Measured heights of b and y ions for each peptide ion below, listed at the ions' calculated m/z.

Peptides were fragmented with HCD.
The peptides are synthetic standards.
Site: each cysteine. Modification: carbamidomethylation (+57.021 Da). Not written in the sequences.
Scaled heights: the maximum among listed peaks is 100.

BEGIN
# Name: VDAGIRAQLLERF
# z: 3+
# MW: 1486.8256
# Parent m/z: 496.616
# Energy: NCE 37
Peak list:
* 637.372:100 (y11^2)
* 694.886:76 (y12^2)
* 166.086:27 (y1)
* 215.103:25 (b2)
* 601.854:24 (y10^2)
* 876.494:12 (y7)
* 322.187:11 (y2)
* 226.119:7 (y3^2)
* 612.346:7 (b6)
* 677.398:6 (y5)
* 451.230:5 (y3)
* 573.343:5 (y9^2)
* 516.801:4 (y8^2)
* 805.457:4 (y6)
* 339.203:1 (y5^2)
END

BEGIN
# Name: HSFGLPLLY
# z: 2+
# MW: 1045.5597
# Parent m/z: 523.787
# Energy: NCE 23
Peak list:
* 752.409:100 (b7)
* 865.493:38 (b8)
* 182.081:31 (y1)
* 295.165:30 (y2)
* 320.166:27 (b6^2)
* 542.272:24 (b5)
* 376.708:17 (b7^2)
* 433.250:15 (b8^2)
* 505.302:13 (y4)
* 639.325:2 (b6)
END

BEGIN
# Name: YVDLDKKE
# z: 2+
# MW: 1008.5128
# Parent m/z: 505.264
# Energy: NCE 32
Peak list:
* 747.388:100 (y6)
* 263.139:26 (b2)
* 404.250:26 (y3)
* 276.155:23 (y2)
* 846.457:23 (y7)
* 378.166:17 (b3)
* 632.361:17 (y5)
* 519.277:15 (y4)
* 148.060:11 (y1)
* 374.198:9 (y6^2)
* 423.732:9 (y7^2)
END

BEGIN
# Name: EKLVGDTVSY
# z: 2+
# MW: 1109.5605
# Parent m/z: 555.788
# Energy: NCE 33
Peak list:
* 182.081:100 (y1)
* 269.113:70 (y2)
* 743.393:12 (b7)
* 371.229:10 (b3)
* 258.145:8 (b2)
* 470.297:8 (b4)
* 842.462:7 (b8)
* 642.346:5 (b6)
* 929.494:4 (b9)
* 527.319:1 (b5)
END

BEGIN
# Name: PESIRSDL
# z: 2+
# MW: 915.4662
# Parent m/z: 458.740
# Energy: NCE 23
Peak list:
* 690.378:100 (y6)
* 819.421:52 (y7)
* 227.103:40 (b2)
* 393.193:27 (b7^2)
* 603.346:7 (y5)
* 314.135:5 (b3)
* 490.262:5 (y4)
* 785.379:4 (b7)
* 132.102:3 (y1)
* 292.164:1 (b5^2)
* 583.320:1 (b5)
END